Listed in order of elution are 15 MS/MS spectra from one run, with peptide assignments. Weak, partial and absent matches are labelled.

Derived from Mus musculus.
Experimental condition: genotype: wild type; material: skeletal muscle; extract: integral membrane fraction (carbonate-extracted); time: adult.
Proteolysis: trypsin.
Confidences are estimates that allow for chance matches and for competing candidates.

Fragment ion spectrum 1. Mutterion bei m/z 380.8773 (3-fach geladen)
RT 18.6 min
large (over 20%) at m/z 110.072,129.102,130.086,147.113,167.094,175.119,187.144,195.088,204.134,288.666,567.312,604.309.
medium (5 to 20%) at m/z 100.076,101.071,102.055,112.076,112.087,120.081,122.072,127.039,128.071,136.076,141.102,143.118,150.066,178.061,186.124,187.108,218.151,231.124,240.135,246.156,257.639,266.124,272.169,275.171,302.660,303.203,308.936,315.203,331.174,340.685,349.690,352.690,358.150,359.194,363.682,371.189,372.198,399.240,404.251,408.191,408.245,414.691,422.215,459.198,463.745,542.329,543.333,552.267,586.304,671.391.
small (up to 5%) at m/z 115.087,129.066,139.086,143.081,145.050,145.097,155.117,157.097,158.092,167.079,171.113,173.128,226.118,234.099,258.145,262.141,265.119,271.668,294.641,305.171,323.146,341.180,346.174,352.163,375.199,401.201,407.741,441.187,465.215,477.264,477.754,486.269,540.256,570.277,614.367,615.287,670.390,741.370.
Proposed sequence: TLGKHPVSC(pam)K [tentative]
Fragment assignments: 110.072 imm(H), 129.102 y1-H2O, 130.086 y1-NH3, 147.113 y1, 187.144 a2, 302.660 y5++, 371.189 y6++, 375.199 p-NH3+++, 408.191 y3, 463.745 y8++, 586.304 y5-H2O, 604.309 y5, 741.370 y6

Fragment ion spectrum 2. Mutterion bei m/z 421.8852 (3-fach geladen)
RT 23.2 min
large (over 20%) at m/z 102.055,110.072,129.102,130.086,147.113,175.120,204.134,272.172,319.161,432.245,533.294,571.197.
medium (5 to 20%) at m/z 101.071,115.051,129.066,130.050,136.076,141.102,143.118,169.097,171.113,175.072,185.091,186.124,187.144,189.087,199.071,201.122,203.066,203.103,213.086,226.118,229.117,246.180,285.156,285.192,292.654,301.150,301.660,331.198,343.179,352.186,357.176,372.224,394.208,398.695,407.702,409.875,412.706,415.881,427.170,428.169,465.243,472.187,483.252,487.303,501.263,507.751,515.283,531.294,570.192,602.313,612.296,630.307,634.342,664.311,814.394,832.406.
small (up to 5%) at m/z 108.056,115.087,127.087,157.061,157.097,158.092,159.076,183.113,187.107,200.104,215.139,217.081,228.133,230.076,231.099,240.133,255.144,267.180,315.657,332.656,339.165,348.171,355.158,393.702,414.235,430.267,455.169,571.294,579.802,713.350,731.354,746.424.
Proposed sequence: (fo)-KKSEETTIDGK [speculative]; KK(fo)SEETTIDGK [speculative]; K(fo)KSEETTIDGK [speculative]
Same sequence; the site is what is uncertain.
Fragment assignments, assuming the first: 102.055 imm(E), 129.102 a1, 130.086 y1-NH3, 147.113 y1, 157.097 b1, 185.091 internal-TT-H2O, 186.124 y2-H2O, 187.107 y2-NH3, 187.144 internal-TI-CO, 189.087 internal-SE-CO, 199.071 internal-SE-H2O, 201.122 internal-ID-CO, 203.103 internal-TT, 204.134 y2, 213.086 internal-ET-H2O, 215.139 internal-TI, 217.081 internal-SE, 229.117 internal-ID, 231.099 internal-ET, 267.180 b2-H2O, 285.192 b2, 301.150 y3-H2O, 315.657 b5++, 319.161 y3, 357.176 b6-H2O++, 372.224 b3, 407.702 b7-H2O++, 414.235 y4-H2O, 415.881 p-H2O+++, 432.245 y4, 483.252 b4-H2O, 501.263 b4, 515.283 y5-H2O, 533.294 y5, 602.313 a5, 612.296 b5-H2O, 630.307 b5, 634.342 y6, 713.350 b6-H2O, 731.354 b6, 814.394 b7-H2O, 832.406 b7

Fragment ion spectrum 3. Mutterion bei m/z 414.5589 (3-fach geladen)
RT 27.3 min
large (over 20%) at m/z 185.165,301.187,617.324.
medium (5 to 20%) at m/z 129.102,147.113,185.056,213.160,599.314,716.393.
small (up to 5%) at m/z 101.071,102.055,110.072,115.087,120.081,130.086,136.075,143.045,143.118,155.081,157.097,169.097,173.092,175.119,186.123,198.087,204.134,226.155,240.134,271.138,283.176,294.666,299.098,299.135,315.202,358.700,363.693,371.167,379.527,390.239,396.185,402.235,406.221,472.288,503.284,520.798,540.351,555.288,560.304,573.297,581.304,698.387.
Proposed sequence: SNN(-nh3)FQKPKPAK [speculative]; SNNFQ(-nh3)KPKPAK [speculative]; SN(-nh3)NFQKPKPAK [speculative]
Same sequence; the site is what is uncertain.
Fragment assignments, assuming the first: 101.071 imm(Q), 120.081 imm(F), 129.102 y1-H2O, 130.086 y1-NH3, 147.113 y1, 185.056 b2-NH3, 299.098 b3, 315.202 y3, 390.239 y7-NH3++, 472.288 y8++, 520.798 y9++, 540.351 y5

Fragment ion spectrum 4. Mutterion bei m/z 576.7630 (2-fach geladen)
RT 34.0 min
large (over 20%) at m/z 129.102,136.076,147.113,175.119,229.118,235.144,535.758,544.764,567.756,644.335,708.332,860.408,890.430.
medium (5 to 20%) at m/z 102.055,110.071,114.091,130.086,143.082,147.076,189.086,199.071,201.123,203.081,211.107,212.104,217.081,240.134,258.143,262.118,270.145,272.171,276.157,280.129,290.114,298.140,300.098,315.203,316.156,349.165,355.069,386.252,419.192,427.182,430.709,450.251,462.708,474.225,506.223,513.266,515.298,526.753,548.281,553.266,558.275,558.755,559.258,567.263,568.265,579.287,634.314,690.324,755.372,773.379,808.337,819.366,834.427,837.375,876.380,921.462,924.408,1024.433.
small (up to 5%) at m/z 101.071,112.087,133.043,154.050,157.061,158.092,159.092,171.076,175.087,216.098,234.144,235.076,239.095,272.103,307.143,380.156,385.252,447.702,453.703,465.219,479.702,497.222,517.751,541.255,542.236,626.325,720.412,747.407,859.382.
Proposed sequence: (fo)-ISSEEERM(ox)K [good]
Intensity explained: 51%
Stretches of unproven order: none
Fragment assignments: 102.055 imm(E), 112.087 imm(R-NH3), 114.091 a1, 129.102 y1-H2O, 130.086 y1-NH3, 147.113 y1, 201.123 a2, 211.107 b2-H2O, 229.118 b2, 298.140 b3-H2O, 386.252 y3-CH4SO, 419.192 y6++, 427.182 b4-H2O, 430.709 y7-CH4SO++, 450.251 y3, 453.703 y7-H2O++, 462.708 y7++, 474.225 y8-CH4SO++, 497.222 y8-H2O++, 506.223 y8++, 544.764 p-CH4SO++, 567.756 p-H2O++, 579.287 y4, 644.335 y5-CH4SO, 690.324 y5-H2O, 708.332 y5, 773.379 y6-CH4SO, 819.366 y6-H2O, 837.375 y6, 859.382 b7, 860.408 y7-CH4SO, 924.408 y7

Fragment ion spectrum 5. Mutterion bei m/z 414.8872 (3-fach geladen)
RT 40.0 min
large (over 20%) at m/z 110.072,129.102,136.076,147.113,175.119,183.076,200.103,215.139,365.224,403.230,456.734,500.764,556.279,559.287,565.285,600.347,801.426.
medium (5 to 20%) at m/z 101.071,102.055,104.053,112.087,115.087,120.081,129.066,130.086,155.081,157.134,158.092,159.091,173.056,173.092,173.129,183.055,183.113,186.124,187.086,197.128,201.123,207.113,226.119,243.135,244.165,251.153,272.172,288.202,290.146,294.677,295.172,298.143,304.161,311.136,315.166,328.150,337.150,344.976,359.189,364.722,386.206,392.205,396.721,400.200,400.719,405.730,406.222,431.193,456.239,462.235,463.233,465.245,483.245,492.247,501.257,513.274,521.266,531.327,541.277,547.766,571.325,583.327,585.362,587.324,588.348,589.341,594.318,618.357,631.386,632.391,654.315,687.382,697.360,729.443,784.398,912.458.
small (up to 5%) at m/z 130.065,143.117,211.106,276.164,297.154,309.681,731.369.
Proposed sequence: IEAQNKPFD(-h2o)AK [good]
Intensity explained: 41%
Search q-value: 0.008
Stretches of unproven order: D9-A10
Fragment assignments: 101.071 imm(Q), 102.055 imm(E), 120.081 imm(F), 129.102 y1-H2O, 130.086 y1-NH3, 147.113 y1, 201.123 y2-NH3, 215.139 a2, 243.135 b2, 297.154 y3-H2O, 298.143 y3-NH3, 315.166 y3, 456.239 b8-NH3++, 456.734 y8-NH3++, 462.235 y4, 465.245 y8++, 492.247 y9-NH3++, 500.764 y9++, 541.277 y5-H2O, 559.287 y5, 565.285 y10++, 687.382 y6, 784.398 y7-NH3, 801.426 y7, 912.458 y8-NH3

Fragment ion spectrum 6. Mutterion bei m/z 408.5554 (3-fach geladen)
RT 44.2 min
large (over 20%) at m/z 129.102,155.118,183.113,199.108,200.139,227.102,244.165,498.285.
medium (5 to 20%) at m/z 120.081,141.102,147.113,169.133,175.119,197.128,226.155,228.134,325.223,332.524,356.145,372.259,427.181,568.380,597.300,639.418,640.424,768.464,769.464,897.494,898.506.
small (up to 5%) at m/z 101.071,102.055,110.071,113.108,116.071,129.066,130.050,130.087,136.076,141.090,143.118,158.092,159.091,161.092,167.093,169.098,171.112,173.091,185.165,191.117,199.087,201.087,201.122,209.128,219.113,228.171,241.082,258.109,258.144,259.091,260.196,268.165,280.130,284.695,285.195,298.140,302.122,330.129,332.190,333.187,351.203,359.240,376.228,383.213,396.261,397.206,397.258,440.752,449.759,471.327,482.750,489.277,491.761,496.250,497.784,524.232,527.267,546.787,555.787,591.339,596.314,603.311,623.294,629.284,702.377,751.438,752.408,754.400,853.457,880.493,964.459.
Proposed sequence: IGAEVYH(cam)HLK [speculative]
Fragment assignments: 102.055 imm(E), 110.071 imm(H), 129.102 y1-H2O, 130.087 y1-NH3, 136.076 imm(Y), 143.118 a2, 147.113 y1, 171.112 b2, 260.196 y2, 397.258 y3, 482.750 y7-H2O++, 491.761 y7++, 546.787 y9-H2O++, 555.787 y9++, 591.339 y4, 754.400 y5, 853.457 y6, 964.459 b8

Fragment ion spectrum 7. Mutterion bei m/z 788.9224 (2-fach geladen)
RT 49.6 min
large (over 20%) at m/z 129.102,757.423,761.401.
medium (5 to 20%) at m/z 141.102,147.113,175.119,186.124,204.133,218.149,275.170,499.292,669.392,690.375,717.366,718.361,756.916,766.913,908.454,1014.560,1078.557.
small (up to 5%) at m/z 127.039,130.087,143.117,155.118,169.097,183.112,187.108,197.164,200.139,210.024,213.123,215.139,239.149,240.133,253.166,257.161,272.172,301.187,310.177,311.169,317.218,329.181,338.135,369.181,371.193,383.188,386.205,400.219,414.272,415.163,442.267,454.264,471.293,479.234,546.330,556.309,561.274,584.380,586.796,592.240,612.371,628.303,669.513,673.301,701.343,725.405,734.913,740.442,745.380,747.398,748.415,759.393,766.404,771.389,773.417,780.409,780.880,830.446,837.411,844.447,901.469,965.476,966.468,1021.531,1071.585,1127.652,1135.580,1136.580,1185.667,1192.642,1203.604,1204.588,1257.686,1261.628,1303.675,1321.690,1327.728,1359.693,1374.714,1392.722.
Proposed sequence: K(cam)AEIGIAM(ox)GSGTAVAK [fair]; (cam)-KAEIGIAM(ox)GSGTAVAK [speculative]
Same sequence; the site is what is uncertain.
Fragment assignments, assuming the first: 129.102 y1-H2O, 130.087 y1-NH3, 147.113 y1, 200.139 y2-H2O, 218.149 y2, 239.149 b2-H2O, 240.133 b2-NH3, 257.161 b2, 317.218 y3, 369.181 b3-NH3, 386.205 b3, 471.293 y5-H2O, 499.292 b4, 546.330 y6, 556.309 b5, 669.392 b6, 690.375 y8, 740.442 b7, 773.417 y9-CH4SO, 780.409 p-NH3++, 837.411 y9, 844.447 y10-CH4SO, 908.454 y10, 1014.560 y12-CH4SO, 1021.531 y11, 1078.557 y12, 1303.675 y14-NH3, 1327.728 y15-CH4SO, 1359.693 b14, 1374.714 y15-NH3

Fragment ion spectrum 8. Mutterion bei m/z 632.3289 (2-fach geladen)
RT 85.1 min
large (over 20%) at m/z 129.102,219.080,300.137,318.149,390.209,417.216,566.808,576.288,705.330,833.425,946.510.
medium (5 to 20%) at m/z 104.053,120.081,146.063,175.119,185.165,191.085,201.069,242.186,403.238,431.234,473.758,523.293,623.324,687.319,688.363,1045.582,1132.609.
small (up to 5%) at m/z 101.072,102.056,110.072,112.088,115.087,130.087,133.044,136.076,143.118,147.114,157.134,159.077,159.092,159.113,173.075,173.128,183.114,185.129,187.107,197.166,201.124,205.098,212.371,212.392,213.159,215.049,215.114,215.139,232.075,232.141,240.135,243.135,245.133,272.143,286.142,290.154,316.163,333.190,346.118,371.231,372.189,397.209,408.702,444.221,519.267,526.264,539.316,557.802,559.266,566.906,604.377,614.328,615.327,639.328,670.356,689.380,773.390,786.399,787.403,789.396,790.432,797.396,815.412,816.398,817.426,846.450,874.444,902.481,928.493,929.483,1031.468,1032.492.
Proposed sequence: MSVIKEWGTGR [firm]
Intensity explained: 85%
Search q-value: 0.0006
Stretches of unproven order: none
Fragment assignments: 102.056 imm(E), 104.053 imm(M), 112.088 imm(R-NH3), 159.077 internal-GT, 159.092 imm(W), 159.113 internal-SV-CO, 175.119 y1, 185.165 internal-VI-CO, 187.107 internal-SV, 191.085 a2, 201.069 b2-H2O, 213.159 internal-VI, 215.114 y2-NH3, 219.080 b2, 232.141 y2, 242.186 internal-IK, 290.154 a3, 300.137 b3-H2O, 316.163 y3-NH3, 318.149 b3, 333.190 y3, 371.231 internal-IKE, 390.209 y4, 403.238 a4, 408.702 y7-NH3++, 417.216 y7++, 431.234 b4, 444.221 internal-KEW, 473.758 y8++, 523.293 y9++, 557.802 y10-H2O++, 559.266 y5-NH3, 566.808 y10++, 576.288 y5, 623.324 p-H2O++, 670.356 b6-H2O, 687.319 y6-H2O, 688.363 b6, 705.330 y6, 815.412 y7-H2O, 816.398 y7-NH3, 833.425 y7, 846.450 a7, 874.444 b7, 928.493 y8-H2O, 929.483 y8-NH3, 946.510 y8, 1045.582 y9, 1132.609 y10

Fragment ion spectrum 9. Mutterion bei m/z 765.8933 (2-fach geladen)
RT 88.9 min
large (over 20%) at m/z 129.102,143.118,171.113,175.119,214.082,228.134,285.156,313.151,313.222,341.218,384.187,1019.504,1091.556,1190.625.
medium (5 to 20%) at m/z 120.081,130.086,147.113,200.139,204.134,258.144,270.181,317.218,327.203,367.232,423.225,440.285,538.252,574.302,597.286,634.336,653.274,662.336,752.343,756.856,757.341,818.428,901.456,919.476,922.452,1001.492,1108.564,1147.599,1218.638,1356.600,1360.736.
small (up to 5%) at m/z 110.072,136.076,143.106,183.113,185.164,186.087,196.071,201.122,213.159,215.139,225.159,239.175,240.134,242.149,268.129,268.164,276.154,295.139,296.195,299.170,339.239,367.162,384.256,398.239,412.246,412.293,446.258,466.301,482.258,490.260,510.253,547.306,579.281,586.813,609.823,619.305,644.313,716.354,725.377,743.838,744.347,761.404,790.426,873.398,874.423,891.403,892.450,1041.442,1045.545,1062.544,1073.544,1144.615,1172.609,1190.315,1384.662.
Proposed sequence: (fo)-ANVAKPGLVDDFEK [good]
Intensity explained: 55%
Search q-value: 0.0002
Stretches of unproven order: A1-N2, G7-L8
Fragment assignments: 120.081 imm(F), 129.102 y1-H2O, 130.086 y1-NH3, 143.118 internal-VA-CO, 147.113 y1, 171.113 internal-VA, 185.164 internal-LV-CO, 186.087 a2, 196.071 b2-H2O, 200.139 internal-AK, 213.159 internal-LV, 214.082 b2, 258.144 y2-H2O, 268.164 internal-PGL, 270.181 internal-GLV, 276.154 y2, 285.156 a3, 295.139 b3-H2O, 313.151 b3, 367.162 b4-NH3, 367.232 internal-PGLV, 384.187 b4, 423.225 y3, 482.258 internal-PGLVD, 510.253 y9++, 538.252 y4, 574.302 y10++, 597.286 internal-PGLVDD, 609.823 y11++, 619.305 b12-H2O++, 653.274 y5, 752.343 y6, 922.452 y8, 1001.492 y9-H2O, 1019.504 y9, 1108.564 b11, 1147.599 y10, 1218.638 y11, 1384.662 b13

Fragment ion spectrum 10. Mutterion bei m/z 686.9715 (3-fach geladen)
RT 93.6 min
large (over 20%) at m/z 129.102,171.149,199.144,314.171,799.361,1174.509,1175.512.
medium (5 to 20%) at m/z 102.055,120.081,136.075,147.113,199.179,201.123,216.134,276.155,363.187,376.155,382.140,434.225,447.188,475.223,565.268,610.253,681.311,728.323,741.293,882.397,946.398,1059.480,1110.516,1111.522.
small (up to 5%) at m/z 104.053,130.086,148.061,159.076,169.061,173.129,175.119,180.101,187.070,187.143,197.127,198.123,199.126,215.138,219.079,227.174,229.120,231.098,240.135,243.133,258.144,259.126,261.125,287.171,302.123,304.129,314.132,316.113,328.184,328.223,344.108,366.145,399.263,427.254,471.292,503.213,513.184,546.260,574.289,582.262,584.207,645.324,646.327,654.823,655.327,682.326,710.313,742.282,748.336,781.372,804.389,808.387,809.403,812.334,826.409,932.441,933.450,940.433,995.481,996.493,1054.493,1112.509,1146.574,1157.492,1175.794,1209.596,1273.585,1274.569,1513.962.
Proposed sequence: (fo)-SAETEKEMANMKEEFEK [speculative]
Fragment assignments: 102.055 imm(E), 104.053 imm(M), 120.081 imm(F), 129.102 y1-H2O, 130.086 y1-NH3, 147.113 y1, 159.076 a2, 169.061 b2-H2O, 187.070 b2, 258.144 y2-H2O, 259.126 y2-NH3, 276.155 y2, 316.113 b3, 503.213 b9++, 681.311 y5, 809.403 y6, 940.433 y7, 1054.493 y8

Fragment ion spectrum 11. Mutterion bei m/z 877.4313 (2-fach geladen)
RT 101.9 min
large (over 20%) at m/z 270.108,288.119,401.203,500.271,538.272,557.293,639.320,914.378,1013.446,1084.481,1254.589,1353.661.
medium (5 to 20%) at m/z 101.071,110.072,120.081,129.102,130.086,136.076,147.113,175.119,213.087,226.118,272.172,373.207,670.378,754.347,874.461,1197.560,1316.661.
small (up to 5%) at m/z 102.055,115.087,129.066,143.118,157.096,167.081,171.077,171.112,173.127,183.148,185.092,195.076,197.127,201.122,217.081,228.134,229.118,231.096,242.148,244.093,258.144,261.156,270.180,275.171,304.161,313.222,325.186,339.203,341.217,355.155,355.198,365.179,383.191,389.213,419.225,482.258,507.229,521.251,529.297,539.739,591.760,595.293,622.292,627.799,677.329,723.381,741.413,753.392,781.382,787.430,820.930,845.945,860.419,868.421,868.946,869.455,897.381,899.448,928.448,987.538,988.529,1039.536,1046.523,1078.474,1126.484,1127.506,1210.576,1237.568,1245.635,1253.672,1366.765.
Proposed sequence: (fo)-TTGLVGLAVC(cam)DTPHER [good]
Intensity explained: 76%
Stretches of unproven order: T1-T2, P13-H14
Fragment assignments: 102.055 a1, 110.072 imm(H), 129.102 internal-VG-CO, 143.118 internal-GL-CO, 157.096 internal-VG, 171.112 internal-GL, 175.119 y1, 213.087 b2-H2O, 217.081 internal-DT, 231.096 b2, 242.148 internal-GLA, 270.108 b3-H2O, 270.180 internal-GLV, 288.119 b3, 304.161 y2, 341.217 internal-VGLA, 373.207 a4, 383.191 b4-H2O, 401.203 b4, 482.258 b5-H2O, 500.271 b5, 507.229 y8++, 521.251 y4-NH3, 529.297 a6, 538.272 y4, 557.293 b6, 622.292 y5-NH3, 627.799 y11++, 639.320 y5, 670.378 b7, 677.329 y12++, 741.413 b8, 754.347 y6, 868.421 p-H2O++, 914.378 y7, 1013.446 y8, 1084.481 y9, 1197.560 y10, 1237.568 y11-NH3, 1254.589 y11, 1353.661 y12

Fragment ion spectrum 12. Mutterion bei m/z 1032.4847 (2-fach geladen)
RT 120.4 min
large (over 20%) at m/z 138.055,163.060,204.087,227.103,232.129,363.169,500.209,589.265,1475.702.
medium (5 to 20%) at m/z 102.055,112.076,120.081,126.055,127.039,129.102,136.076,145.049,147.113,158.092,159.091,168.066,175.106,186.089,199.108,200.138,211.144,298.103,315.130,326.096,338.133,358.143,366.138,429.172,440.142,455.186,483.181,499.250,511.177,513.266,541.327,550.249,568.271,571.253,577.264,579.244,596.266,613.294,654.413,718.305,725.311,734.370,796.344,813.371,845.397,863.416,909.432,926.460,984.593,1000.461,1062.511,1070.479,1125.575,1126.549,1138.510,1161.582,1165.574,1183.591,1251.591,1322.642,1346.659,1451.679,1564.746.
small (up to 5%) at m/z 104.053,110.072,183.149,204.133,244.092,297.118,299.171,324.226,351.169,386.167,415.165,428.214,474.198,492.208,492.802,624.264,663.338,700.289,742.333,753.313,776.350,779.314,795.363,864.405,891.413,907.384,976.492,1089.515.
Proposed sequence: unassigned

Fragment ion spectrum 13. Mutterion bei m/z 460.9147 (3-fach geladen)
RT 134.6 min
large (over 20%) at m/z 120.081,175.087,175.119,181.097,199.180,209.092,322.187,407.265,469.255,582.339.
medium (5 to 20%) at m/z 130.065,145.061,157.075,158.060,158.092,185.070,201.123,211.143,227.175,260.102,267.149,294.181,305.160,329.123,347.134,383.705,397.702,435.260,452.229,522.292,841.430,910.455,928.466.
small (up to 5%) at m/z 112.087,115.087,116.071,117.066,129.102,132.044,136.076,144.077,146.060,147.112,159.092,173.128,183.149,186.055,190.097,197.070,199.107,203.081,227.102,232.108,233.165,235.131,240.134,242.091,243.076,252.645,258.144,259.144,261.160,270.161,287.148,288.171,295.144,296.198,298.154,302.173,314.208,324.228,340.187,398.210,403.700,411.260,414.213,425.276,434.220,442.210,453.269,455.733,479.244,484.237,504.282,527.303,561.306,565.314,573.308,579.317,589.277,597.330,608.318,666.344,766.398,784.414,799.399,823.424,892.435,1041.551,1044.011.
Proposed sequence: EPLISGW(ox)LFFR [good]
Intensity explained: 69%
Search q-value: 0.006
Stretches of unproven order: E1-P2
Fragment assignments: 112.087 imm(R-NH3), 117.066 internal-SG-CO, 120.081 imm(F), 145.061 internal-SG, 158.092 y1-NH3, 159.092 imm(W), 173.128 internal-IS-CO, 175.119 y1, 183.149 internal-PL-CO, 199.107 a2, 199.180 internal-LI-CO, 201.123 internal-IS, 209.092 b2-H2O, 211.143 internal-PL, 227.102 b2, 227.175 internal-LI, 232.108 internal-GW(ox)-CO, 233.165 internal-LF-CO, 235.131 y3++, 240.134 internal-ISG-H2O, 258.144 internal-ISG, 260.102 internal-GW(ox), 261.160 internal-LF, 267.149 internal-FF-CO, 295.144 internal-FF, 296.198 internal-LIS-H2O, 305.160 y2-NH3, 314.208 internal-LIS, 322.187 y2, 324.228 internal-PLI, 329.123 internal-SGW(ox)-H2O, 340.187 b3, 347.134 internal-SGW(ox), 411.260 internal-PLIS, 425.276 a4, 435.260 b4-H2O, 452.229 y3-NH3, 453.269 b4, 455.733 y7-H2O++, 469.255 y3, 522.292 b5-H2O, 565.314 y4-NH3, 579.317 b6-H2O, 582.339 y4, 784.414 y5, 799.399 b7, 841.430 y6, 910.455 y7-H2O, 928.466 y7, 1041.551 y8

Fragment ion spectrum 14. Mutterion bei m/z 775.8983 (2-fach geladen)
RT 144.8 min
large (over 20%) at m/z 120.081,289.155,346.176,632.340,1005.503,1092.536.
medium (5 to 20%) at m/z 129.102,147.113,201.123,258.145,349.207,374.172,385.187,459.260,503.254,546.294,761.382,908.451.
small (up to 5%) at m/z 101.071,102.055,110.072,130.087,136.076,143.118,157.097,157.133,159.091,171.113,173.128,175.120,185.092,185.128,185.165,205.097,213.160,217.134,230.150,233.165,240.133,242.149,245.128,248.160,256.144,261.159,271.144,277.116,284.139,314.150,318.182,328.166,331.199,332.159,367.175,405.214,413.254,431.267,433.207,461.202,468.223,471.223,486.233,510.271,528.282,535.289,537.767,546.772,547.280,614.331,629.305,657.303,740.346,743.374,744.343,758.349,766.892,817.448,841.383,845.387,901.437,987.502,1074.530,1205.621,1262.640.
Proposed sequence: (fo)-LFGLSPFEPWTTK [good]
Intensity explained: 93%
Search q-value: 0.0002
Stretches of unproven order: L1-F2
Fragment assignments: 102.055 imm(E), 120.081 imm(F), 129.102 y1-H2O, 130.087 y1-NH3, 143.118 internal-GL-CO, 147.113 y1, 157.097 internal-SP-CO, 159.091 imm(W), 171.113 internal-GL, 173.128 internal-LS-CO, 185.092 internal-SP, 201.123 internal-LS, 205.097 internal-FG, 217.134 internal-PF-CO, 230.150 y2-H2O, 240.133 internal-GLS-H2O, 245.128 internal-PF, 248.160 y2, 256.144 internal-PW-CO, 258.145 internal-GLS, 261.159 a2, 271.144 b2-H2O, 277.116 internal-FE, 284.139 internal-PW, 289.155 b2, 314.150 internal-SPF-H2O, 318.182 a3, 328.166 b3-H2O, 331.199 y3-H2O, 332.159 internal-SPF, 346.176 b3, 349.207 y3, 367.175 internal-PWT-H2O, 374.172 internal-PFE, 385.187 internal-PWT, 405.214 internal-FGLS, 431.267 a4, 459.260 b4, 461.202 internal-SPFE, 471.223 internal-PFEP, 486.233 internal-PWTT, 503.254 y8++, 528.282 b5-H2O, 535.289 y4, 537.767 y9-H2O++, 546.294 b5, 546.772 y9++, 614.331 y5-H2O, 632.340 y5, 657.303 internal-PFEPW, 743.374 y6-H2O, 758.349 internal-PFEPWT, 761.382 y6, 766.892 p-H2O++, 901.437 b8-H2O, 908.451 y7, 987.502 y8-H2O, 1005.503 y8, 1074.530 y9-H2O, 1092.536 y9, 1205.621 y10, 1262.640 y11

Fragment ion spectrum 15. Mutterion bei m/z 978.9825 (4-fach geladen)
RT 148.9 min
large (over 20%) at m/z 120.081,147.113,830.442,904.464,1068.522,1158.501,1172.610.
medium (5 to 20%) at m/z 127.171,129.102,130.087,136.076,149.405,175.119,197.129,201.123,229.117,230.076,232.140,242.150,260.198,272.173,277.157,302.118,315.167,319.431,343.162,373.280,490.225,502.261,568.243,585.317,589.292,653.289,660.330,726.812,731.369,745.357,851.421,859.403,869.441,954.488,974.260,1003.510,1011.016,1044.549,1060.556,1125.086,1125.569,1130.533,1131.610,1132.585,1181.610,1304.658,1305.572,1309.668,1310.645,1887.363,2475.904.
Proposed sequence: TGVGINN(deam)GDDVDFFVLLDNVAAEQVHSLLNC(cam)PALER [fair]; TGVGIN(deam)NGDDVDFFVLLDNVAAEQVHSLLNC(cam)PALER [speculative]
Fragment assignments, assuming the first: 120.081 imm(F), 175.119 y1, 201.123 internal-SL, 229.117 internal-LD, 230.076 internal-NN(deam), 242.150 internal-VAA, 315.167 b4, 343.162 internal-INN(deam), 745.357 y6, 859.403 y7, 904.464 y16++, 954.488 y8-H2O, 1011.016 y18++, 1068.522 y19++, 1125.086 y20++, 1158.501 b12, 1172.610 y10, 1181.610 y21++, 1304.658 y23++, 1305.572 b13, 1309.668 y11